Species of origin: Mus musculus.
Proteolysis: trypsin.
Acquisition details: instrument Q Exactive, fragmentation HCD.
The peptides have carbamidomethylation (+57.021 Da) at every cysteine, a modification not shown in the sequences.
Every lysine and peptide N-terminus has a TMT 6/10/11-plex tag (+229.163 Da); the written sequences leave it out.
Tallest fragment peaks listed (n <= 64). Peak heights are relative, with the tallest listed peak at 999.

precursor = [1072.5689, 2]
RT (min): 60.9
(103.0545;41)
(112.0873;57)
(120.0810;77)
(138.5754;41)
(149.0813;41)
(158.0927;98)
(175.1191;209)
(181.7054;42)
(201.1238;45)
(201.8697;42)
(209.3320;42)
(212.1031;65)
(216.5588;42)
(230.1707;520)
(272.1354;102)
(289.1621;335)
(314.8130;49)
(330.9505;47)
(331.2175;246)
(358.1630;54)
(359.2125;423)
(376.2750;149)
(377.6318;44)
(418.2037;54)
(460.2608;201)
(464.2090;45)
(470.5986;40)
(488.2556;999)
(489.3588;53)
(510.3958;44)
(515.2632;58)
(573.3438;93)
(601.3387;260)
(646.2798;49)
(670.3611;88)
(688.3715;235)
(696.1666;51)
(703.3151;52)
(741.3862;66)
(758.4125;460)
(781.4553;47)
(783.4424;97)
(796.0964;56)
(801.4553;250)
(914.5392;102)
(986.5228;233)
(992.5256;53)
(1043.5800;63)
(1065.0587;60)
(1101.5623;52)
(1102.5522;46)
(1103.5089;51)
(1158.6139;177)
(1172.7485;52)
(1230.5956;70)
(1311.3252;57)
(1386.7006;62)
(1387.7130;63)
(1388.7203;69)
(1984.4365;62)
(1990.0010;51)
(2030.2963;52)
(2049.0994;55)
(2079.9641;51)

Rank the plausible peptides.
EEISLLEDLN(deam)QVIENR 99%

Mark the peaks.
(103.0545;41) [?]
(112.0873;57) [imm(R-17)]
(120.0810;77) [?]
(138.5754;41) [?]
(149.0813;41) [?]
(158.0927;98) [y1-17]
(175.1191;209) [y1]
(181.7054;42) [?]
(201.1238;45) [internal IS]
(201.8697;42) [?]
(209.3320;42) [?]
(212.1031;65) [?]
(216.5588;42) [?]
(230.1707;520) [tag ion]
(272.1354;102) [y2-17]
(289.1621;335) [y2]
(314.8130;49) [?]
(330.9505;47) [?]
(331.2175;246) [a1]
(358.1630;54) [internal LED]
(359.2125;423) [b1]
(376.2750;149) [?]
(377.6318;44) [?]
(418.2037;54) [y3]
(460.2608;201) [a2]
(464.2090;45) [?]
(470.5986;40) [?]
(488.2556;999) [b2]
(489.3588;53) [?]
(510.3958;44) [?]
(515.2632;58) [?]
(573.3438;93) [a3]
(601.3387;260) [b3]
(646.2798;49) [?]
(670.3611;88) [b4-18]
(688.3715;235) [b4]
(696.1666;51) [?]
(703.3151;52) [?]
(741.3862;66) [y6-17]
(758.4125;460) [y6]
(781.4553;47) [?]
(783.4424;97) [b5-18]
(796.0964;56) [?]
(801.4553;250) [b5]
(914.5392;102) [b6]
(986.5228;233) [y8]
(992.5256;53) [?]
(1043.5800;63) [b7]
(1065.0587;60) [?]
(1101.5623;52) [y9]
(1102.5522;46) [?]
(1103.5089;51) [?]
(1158.6139;177) [b8]
(1172.7485;52) [?]
(1230.5956;70) [y10]
(1311.3252;57) [?]
(1386.7006;62) [?]
(1387.7130;63) [?]
(1388.7203;69) [?]
(1984.4365;62) [?]
(1990.0010;51) [?]
(2030.2963;52) [?]
(2049.0994;55) [?]
(2079.9641;51) [?]